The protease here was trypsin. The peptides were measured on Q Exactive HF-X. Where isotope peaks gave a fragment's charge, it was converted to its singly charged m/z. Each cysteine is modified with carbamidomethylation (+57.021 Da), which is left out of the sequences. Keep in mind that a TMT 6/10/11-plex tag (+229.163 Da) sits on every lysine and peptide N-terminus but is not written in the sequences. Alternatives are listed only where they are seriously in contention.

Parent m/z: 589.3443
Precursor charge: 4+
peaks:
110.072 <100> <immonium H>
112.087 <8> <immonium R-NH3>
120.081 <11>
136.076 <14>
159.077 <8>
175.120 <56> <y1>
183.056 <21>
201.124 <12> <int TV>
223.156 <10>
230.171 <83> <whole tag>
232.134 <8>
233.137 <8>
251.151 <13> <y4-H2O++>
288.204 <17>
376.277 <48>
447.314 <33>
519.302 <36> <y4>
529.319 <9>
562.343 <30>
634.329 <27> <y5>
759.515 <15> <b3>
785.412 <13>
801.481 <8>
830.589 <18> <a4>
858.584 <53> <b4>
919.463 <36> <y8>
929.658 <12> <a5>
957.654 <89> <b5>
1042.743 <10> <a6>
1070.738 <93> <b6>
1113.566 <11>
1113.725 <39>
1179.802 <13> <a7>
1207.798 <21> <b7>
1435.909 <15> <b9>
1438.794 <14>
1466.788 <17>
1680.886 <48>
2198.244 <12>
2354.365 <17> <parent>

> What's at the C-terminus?
The residue is arginine (R).

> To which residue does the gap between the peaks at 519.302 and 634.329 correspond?
The distance between the peaks is 115.027, which fits the residue mass of aspartate (D), 115.027.

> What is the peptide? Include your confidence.
1) AKTVVLHIDGLDDTSRR (99%)

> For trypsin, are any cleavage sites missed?
2 in total, after K2 and R16.